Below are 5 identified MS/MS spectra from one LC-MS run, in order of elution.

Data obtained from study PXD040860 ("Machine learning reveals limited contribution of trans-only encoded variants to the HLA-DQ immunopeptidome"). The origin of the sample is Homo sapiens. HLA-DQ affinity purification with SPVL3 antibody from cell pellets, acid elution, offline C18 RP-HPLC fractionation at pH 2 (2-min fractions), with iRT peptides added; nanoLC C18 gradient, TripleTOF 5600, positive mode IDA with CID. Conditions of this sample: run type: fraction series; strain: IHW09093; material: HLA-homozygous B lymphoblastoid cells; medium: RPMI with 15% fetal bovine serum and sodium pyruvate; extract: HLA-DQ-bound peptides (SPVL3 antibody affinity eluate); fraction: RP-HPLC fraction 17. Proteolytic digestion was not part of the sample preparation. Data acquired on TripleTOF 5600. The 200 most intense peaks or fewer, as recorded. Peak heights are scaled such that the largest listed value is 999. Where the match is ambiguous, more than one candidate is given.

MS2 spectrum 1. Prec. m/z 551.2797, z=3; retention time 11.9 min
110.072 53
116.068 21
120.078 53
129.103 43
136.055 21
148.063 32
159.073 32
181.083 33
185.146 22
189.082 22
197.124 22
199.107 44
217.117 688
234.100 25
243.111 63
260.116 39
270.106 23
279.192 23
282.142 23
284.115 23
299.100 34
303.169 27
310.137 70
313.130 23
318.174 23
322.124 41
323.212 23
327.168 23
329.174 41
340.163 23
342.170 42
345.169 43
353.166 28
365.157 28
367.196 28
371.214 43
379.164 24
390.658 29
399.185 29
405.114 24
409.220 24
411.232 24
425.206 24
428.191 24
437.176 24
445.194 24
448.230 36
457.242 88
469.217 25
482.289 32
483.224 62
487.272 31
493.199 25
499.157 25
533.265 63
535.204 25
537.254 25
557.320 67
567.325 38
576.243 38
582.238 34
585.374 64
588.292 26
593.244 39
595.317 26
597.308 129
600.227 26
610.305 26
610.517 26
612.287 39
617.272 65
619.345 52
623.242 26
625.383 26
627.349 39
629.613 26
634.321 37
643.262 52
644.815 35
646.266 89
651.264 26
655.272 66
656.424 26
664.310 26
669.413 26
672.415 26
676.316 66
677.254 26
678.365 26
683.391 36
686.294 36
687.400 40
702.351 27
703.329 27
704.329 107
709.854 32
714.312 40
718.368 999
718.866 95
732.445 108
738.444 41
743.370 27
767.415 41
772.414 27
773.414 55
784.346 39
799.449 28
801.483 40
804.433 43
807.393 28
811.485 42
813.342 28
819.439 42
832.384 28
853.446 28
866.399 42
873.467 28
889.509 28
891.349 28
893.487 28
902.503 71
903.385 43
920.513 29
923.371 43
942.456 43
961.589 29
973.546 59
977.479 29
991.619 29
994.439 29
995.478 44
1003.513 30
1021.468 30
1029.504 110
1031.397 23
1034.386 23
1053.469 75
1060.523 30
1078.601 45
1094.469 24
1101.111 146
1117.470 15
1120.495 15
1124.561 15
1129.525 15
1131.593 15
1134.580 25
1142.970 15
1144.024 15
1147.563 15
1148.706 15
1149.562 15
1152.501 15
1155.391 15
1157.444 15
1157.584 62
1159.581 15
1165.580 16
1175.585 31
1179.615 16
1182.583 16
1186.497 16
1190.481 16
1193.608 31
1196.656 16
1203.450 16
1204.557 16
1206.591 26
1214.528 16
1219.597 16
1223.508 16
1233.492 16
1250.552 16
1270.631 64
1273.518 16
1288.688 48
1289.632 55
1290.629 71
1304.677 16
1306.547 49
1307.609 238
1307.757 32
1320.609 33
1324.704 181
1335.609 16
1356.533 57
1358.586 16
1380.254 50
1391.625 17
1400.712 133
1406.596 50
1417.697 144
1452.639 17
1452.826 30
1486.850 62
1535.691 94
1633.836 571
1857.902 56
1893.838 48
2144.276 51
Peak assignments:
| m/z | ion |
|---|---|
| 217.117 | y2 |
| 345.169 | y3 |
| 129.103 | b2++ |
| 585.374 | b5 |
| 732.445 | b6 |
| 819.439 | b7 |
| 920.513 | b8 |
| 1078.601 | b10 |
| 1193.608 | b11 |
| 597.308 | b11++ |
| 1307.609 | b12 |
| 718.368 | b13++ |
| 199.107 | y2-H2O |
| 327.168 | y3-H2O |
| 643.262 | y6-H2O |
| 714.312 | y7-H2O |
| 903.385 | y9-NH3 |
| 801.483 | b7-H2O |
| 902.503 | b8-H2O |
| 973.546 | b9-H2O |
| 487.272 | b9-H2O++ |
| 1175.585 | b11-H2O |
| 588.292 | b11-H2O++ |
| 1289.632 | b12-H2O |
| 1290.629 | b12-NH3 |
| 1417.697 | b13-H2O |
| 709.854 | b13-NH3++ |
| 159.073 | internal-AS |
| 243.111 | internal-NQ |
| 340.163 | internal-NQP |
| 120.078 | Imm-F |
| 718.866 | b13++ 13C |
Candidate: KKSQIFSTASDNQPT
Certainty: very likely
Chemical formula: C70H114N20O26
Calculated mass: 1650.8213 Da
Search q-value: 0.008

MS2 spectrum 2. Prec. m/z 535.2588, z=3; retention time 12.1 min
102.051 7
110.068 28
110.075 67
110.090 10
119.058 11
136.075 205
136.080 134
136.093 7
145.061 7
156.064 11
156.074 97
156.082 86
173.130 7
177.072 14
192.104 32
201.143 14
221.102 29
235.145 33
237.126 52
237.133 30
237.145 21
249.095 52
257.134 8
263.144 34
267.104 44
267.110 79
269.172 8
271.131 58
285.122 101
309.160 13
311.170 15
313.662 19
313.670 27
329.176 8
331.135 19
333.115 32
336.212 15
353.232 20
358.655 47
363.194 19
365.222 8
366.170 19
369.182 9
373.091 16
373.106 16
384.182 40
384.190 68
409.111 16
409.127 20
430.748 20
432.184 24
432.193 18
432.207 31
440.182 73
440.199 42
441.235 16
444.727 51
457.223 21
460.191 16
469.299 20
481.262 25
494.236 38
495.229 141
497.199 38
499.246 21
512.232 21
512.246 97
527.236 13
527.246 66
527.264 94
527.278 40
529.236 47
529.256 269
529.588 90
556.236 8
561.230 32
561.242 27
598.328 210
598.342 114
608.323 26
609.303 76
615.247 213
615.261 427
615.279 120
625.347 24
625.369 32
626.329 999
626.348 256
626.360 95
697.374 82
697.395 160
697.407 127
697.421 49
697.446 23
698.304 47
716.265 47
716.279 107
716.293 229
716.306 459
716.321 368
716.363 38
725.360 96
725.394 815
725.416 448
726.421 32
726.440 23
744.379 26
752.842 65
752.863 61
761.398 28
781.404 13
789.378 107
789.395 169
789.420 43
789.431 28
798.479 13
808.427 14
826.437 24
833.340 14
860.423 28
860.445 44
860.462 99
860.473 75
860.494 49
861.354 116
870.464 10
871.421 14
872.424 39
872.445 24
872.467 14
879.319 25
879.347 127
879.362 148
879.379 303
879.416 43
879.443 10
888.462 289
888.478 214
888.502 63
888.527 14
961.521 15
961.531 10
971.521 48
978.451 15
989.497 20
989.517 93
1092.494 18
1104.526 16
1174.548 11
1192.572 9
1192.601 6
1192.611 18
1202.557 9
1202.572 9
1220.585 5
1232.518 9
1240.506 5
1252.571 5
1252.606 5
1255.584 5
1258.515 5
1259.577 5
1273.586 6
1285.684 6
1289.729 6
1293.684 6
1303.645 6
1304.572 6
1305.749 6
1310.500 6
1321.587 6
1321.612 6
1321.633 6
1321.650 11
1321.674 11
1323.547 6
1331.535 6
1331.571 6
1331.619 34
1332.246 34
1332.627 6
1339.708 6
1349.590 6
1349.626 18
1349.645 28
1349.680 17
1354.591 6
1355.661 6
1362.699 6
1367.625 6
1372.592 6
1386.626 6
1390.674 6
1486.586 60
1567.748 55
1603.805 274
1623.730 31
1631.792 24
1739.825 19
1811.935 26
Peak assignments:
| m/z | ion |
|---|---|
| 156.074 | y1 |
| 285.122 | y2 |
| 384.190 | y3 |
| 512.246 | y4 |
| 615.261 | y5 |
| 716.306 | y6 |
| 358.655 | y6++ |
| 879.362 | y7 |
| 440.182 | y7++ |
| 978.451 | y8 |
| 752.842 | y13++ |
| 353.232 | b3 |
| 626.329 | b6 |
| 313.670 | b6++ |
| 725.394 | b7 |
| 363.194 | b7++ |
| 888.462 | b8 |
| 444.727 | b8++ |
| 989.517 | b9 |
| 1092.494 | b10 |
| 1220.585 | b11 |
| 267.110 | y2-H2O |
| 366.170 | y3-H2O |
| 494.236 | y4-H2O |
| 495.229 | y4-NH3 |
| 698.304 | y6-H2O |
| 861.354 | y7-H2O |
| 336.212 | b3-NH3 |
| 608.323 | b6-H2O |
| 609.303 | b6-NH3 |
| 870.464 | b8-H2O |
| 871.421 | b8-NH3 |
| 971.521 | b9-H2O |
| 1202.572 | b11-H2O |
| 716.321 | b13-NH3++ |
| 598.328 | a6 |
| 697.395 | a7 |
| 860.462 | a8 |
| 961.521 | a9 |
| 1192.572 | a11 |
| 529.256 | precursor-H2O+++ |
| 145.061 | internal-SG |
| 235.145 | internal-VY-CO |
| 263.144 | internal-VY |
| 432.193 | internal-TCQV |
| 460.191 | internal-CQVE |
| 527.264 | internal-PRSGE |
| 136.075 | Imm-Y |
| 529.588 | precursor-H2O+++ 13C |
Candidate: VPRSGEVYTCQVEH
Certainty: near certain
Chemical formula: C68H106N20O23S
Calculated mass: 1602.7460 Da
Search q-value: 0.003

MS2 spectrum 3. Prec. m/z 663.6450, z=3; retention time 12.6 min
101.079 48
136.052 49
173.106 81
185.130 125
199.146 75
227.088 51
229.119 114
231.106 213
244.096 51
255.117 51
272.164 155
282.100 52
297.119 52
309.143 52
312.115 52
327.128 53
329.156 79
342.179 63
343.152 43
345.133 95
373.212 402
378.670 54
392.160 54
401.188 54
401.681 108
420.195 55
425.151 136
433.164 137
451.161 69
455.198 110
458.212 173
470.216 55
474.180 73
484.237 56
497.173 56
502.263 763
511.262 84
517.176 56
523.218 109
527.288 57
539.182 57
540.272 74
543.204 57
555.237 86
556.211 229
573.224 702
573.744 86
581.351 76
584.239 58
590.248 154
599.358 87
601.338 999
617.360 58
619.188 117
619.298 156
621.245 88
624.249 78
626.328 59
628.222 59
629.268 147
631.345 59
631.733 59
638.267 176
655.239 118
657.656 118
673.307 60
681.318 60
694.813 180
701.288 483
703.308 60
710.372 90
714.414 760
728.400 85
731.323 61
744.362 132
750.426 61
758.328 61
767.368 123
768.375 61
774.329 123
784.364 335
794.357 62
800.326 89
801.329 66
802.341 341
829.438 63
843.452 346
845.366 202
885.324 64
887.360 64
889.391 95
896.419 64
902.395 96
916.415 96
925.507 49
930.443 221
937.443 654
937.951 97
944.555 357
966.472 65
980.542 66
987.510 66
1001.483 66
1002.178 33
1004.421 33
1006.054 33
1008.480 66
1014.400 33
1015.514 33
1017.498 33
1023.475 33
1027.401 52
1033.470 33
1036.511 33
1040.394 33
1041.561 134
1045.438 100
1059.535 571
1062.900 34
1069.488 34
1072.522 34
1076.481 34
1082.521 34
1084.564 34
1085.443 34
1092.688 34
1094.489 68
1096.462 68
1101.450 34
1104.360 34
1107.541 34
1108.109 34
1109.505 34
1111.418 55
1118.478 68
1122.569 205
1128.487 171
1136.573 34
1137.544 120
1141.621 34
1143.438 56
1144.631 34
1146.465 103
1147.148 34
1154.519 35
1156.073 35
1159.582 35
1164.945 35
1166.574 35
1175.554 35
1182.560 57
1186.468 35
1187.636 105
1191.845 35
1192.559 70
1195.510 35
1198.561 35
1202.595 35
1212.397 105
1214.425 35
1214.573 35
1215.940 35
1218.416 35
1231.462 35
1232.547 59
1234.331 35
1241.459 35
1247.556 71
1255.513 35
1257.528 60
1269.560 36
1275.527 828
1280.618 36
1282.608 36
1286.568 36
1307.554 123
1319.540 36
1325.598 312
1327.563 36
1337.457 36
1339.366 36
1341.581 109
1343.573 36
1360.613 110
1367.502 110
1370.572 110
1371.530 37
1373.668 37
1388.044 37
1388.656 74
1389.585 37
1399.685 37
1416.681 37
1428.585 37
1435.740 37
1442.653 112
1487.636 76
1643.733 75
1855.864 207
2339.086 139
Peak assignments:
| m/z | ion |
|---|---|
| 272.164 | y2 |
| 373.212 | y3 |
| 502.263 | y4 |
| 601.338 | y5 |
| 714.414 | y6 |
| 843.452 | y7 |
| 1059.535 | y9 |
| 1187.636 | y10 |
| 1416.681 | y12 |
| 329.156 | b3 |
| 458.212 | b4 |
| 573.224 | b5 |
| 701.288 | b6 |
| 802.341 | b7 |
| 401.681 | b7++ |
| 1045.438 | b9 |
| 523.218 | b9++ |
| 1146.465 | b10 |
| 573.744 | b10++ |
| 1275.527 | b11 |
| 638.267 | b11++ |
| 1388.656 | b12 |
| 694.813 | b12++ |
| 1487.636 | b13 |
| 744.362 | b13++ |
| 937.443 | b16++ |
| 1041.561 | y9-H2O |
| 1399.685 | y12-NH3 |
| 1643.733 | y14-NH3 |
| 255.117 | b2-NH3 |
| 555.237 | b5-H2O |
| 556.211 | b5-NH3 |
| 1027.401 | b9-H2O |
| 1128.487 | b10-H2O |
| 1257.528 | b11-H2O |
| 629.268 | b11-H2O++ |
| 1370.572 | b12-H2O |
| 1371.530 | b12-NH3 |
| 800.326 | b14-NH3++ |
| 1855.864 | b16-H2O |
| 673.307 | a6 |
| 1118.478 | a10 |
| 1360.613 | a12 |
| 657.656 | precursor-H2O+++ |
| 229.119 | internal-VE |
| 244.096 | internal-DQ |
| 937.951 | b16++ 13C |
Candidate: RDGEDQTQDTELVETRP
Certainty: near certain
Chemical formula: C79H129N25O35
Calculated mass: 1987.9083 Da
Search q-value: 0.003

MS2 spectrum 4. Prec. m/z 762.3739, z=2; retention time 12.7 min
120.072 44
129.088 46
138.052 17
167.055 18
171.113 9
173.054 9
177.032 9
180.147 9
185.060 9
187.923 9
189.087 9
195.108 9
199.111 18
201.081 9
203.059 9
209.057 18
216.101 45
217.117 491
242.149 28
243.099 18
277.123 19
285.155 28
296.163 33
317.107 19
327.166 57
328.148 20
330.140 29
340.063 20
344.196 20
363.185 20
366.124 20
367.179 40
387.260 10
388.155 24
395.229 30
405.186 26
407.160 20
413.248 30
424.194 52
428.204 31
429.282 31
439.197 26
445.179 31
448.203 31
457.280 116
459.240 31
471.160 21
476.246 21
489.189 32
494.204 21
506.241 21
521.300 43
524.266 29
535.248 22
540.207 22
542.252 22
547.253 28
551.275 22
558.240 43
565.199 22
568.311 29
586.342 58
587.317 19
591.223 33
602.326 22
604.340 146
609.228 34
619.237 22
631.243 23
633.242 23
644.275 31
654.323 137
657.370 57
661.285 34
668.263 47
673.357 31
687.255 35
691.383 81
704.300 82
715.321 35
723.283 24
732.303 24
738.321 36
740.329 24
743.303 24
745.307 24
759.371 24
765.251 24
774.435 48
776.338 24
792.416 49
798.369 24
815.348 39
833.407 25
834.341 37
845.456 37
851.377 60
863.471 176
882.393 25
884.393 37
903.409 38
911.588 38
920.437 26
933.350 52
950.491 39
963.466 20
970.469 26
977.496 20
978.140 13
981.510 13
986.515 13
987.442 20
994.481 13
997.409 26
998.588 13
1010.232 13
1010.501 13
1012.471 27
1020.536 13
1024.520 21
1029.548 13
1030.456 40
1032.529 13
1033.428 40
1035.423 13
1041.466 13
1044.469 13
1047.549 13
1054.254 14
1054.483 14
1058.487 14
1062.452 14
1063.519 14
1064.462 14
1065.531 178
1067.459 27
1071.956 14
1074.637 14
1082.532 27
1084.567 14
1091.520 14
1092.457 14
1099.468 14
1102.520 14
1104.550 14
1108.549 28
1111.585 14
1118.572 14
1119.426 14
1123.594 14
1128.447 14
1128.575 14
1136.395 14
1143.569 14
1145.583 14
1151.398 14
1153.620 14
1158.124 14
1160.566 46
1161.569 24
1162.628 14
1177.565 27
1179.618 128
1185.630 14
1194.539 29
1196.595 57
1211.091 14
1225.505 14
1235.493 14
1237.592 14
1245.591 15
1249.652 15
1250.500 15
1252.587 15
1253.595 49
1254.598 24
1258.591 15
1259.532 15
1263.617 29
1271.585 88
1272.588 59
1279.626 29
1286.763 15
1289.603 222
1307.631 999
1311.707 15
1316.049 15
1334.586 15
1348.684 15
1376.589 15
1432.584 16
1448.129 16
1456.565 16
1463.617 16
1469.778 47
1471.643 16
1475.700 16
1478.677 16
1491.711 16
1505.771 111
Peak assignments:
| m/z | ion |
|---|---|
| 217.117 | y2 |
| 459.240 | y4 |
| 661.285 | y6 |
| 732.303 | y7 |
| 1067.459 | y10 |
| 344.196 | b3 |
| 457.280 | b4 |
| 604.340 | b5 |
| 691.383 | b6 |
| 792.416 | b7 |
| 863.471 | b8 |
| 950.491 | b9 |
| 1065.531 | b10 |
| 1307.631 | b12 |
| 654.323 | b12++ |
| 328.148 | y3-NH3 |
| 644.275 | y6-NH3 |
| 815.348 | y8-H2O |
| 199.111 | b2-NH3 |
| 327.166 | b3-NH3 |
| 586.342 | b5-H2O |
| 587.317 | b5-NH3 |
| 673.357 | b6-H2O |
| 774.435 | b7-H2O |
| 845.456 | b8-H2O |
| 1047.549 | b10-H2O |
| 524.266 | b10-H2O++ |
| 1289.603 | b12-H2O |
| 429.282 | a4 |
| 1279.626 | a12 |
| 189.087 | internal-ST |
| 216.101 | internal-SQ |
| 242.149 | internal-QI |
| 317.107 | internal-SDN |
| 388.155 | internal-ASDN |
| 476.246 | internal-SQIF |
Candidate: KSQIFSTASDNQPT
Certainty: near certain
Chemical formula: C64H102N18O25
Calculated mass: 1522.7264 Da
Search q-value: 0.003

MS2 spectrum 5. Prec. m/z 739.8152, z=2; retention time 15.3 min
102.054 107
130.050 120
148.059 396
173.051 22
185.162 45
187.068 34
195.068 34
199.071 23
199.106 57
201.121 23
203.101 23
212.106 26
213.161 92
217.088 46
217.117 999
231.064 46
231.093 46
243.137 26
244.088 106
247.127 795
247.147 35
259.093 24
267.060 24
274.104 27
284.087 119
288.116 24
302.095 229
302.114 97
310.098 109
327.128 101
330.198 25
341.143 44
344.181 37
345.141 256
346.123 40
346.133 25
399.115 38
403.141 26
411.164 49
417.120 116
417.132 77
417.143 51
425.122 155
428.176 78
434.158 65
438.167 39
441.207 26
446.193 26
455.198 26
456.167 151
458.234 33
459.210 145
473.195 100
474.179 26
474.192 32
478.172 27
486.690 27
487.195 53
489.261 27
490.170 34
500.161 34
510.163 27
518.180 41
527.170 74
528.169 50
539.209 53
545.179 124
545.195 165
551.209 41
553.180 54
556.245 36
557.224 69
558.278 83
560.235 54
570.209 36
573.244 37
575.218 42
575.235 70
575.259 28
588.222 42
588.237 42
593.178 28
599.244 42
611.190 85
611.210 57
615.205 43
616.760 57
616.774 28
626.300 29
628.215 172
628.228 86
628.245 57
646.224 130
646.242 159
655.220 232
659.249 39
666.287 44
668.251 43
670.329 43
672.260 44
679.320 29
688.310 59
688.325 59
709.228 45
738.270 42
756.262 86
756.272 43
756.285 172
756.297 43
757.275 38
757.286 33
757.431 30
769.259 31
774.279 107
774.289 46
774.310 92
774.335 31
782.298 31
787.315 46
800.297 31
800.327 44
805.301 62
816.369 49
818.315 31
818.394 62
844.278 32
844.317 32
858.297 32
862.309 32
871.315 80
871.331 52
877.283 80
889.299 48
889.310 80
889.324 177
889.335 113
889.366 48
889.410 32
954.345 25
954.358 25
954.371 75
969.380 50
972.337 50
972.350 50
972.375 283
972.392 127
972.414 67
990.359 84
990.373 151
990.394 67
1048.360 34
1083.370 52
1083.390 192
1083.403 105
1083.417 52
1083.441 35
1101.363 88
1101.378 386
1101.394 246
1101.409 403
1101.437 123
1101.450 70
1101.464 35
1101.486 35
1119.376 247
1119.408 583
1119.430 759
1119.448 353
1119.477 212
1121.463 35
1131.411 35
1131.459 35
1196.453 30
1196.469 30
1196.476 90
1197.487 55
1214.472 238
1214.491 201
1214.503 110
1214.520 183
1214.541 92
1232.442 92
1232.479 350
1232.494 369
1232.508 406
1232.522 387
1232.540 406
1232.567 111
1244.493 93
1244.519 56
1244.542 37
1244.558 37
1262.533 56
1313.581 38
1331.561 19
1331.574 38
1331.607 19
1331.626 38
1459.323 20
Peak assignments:
| m/z | ion |
|---|---|
| 148.059 | y1 |
| 247.127 | y2 |
| 489.261 | y4 |
| 173.051 | b2 |
| 302.095 | b3 |
| 417.120 | b4 |
| 545.179 | b5 |
| 646.224 | b6 |
| 774.279 | b7 |
| 889.324 | b8 |
| 990.359 | b9 |
| 1119.408 | b10 |
| 1232.494 | b11 |
| 1331.561 | b12 |
| 130.050 | y1-H2O |
| 816.369 | y7-NH3 |
| 284.087 | b3-H2O |
| 399.115 | b4-H2O |
| 527.170 | b5-H2O |
| 628.215 | b6-H2O |
| 756.285 | b7-H2O |
| 871.315 | b8-H2O |
| 972.350 | b9-H2O |
| 1101.394 | b10-H2O |
| 1214.472 | b11-H2O |
| 274.104 | a3 |
| 327.128 | internal-DQT-H2O |
| 344.181 | internal-TEL |
| 345.141 | internal-DQT |
| 346.123 | internal-DTE |
| 459.210 | internal-DTEL |
| 473.195 | internal-DQTQ |
| 474.179 | internal-EDQT |
| 102.054 | Imm-E |
| 474.192 | internal-DQTQ 13C |
| 528.169 | b5-H2O 13C |
| 757.275 | b7-H2O 13C |
| 757.286 | b7-H2O 13C |
Candidate: DGEDQTQDTELVE
Certainty: near certain
Chemical formula: C58H91N15O30
Calculated mass: 1477.6056 Da
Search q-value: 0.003